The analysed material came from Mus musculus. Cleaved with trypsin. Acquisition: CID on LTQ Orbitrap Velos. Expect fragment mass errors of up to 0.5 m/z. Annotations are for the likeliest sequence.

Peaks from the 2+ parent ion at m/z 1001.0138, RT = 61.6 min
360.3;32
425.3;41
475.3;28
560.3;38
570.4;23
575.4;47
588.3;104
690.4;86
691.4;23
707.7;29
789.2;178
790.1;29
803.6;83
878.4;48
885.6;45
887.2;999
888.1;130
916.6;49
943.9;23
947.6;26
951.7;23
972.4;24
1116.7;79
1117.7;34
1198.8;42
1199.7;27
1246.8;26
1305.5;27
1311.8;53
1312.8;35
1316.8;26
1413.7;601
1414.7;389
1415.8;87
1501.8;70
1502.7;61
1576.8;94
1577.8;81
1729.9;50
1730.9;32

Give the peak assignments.
y16²⁺ at 887.2, y13 at 1413.7, y13 13C at 1414.7, y14²⁺ at 789.2, b5 at 588.3, y14 at 1576.8, y6 at 690.4, y7 at 803.6, y14 13C at 1577.8, y10 at 1116.7, b12 at 1311.8, b16 at 1729.9, y8 at 916.6, y5 at 575.4, b8 at 885.6, b11 at 1198.8, b4 at 425.3, a5 at 560.3, b12 13C at 1312.8, y10 13C at 1117.7, b16 13C at 1730.9, y13²⁺ at 707.7, b11 13C at 1199.7, y12 at 1316.8, y6 13C at 691.4, y17²⁺ at 943.9, b5-H2O at 570.4

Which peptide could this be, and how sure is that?
DLPVYPAELSLLDSTDPR
Confidence: confident, 99%

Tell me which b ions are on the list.
b4, b5, b8, b11, b12 and b16.

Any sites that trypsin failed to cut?
Zero.

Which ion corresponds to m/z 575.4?
m/z 575.4: y5, the last 5 residues (STDPR), charge 1+.